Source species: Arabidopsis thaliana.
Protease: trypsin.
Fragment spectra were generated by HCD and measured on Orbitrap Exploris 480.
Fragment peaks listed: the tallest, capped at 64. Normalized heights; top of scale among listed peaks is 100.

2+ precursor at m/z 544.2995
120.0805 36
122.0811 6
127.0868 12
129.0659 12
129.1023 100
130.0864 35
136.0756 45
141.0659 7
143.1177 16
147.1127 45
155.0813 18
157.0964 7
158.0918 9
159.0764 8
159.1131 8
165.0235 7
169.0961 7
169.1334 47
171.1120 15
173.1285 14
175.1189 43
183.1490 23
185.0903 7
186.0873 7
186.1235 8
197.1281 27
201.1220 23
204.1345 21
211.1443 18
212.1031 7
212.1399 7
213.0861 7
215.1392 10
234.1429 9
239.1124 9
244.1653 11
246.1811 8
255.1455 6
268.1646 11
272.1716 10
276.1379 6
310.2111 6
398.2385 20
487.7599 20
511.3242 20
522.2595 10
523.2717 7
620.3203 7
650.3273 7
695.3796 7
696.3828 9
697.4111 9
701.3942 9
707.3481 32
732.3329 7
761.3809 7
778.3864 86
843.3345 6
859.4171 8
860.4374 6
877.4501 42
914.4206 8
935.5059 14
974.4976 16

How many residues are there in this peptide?
The peptide is 10 residues long.

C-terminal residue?
It is arginine (R).

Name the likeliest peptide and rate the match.
LPVAGQYSPR [99%]

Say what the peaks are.
136.0756,immonium Y
158.0918,y1-NH3
175.1189,y1
183.1490,a2
211.1443,b2
255.1455,y2-NH3
268.1646,PVA internal
272.1716,y2
310.2111,b3
487.7599,y9^2
522.2595,y4
650.3273,y5
707.3481,y6
778.3864,y7
860.4374,y8-NH3
877.4501,y8
974.4976,y9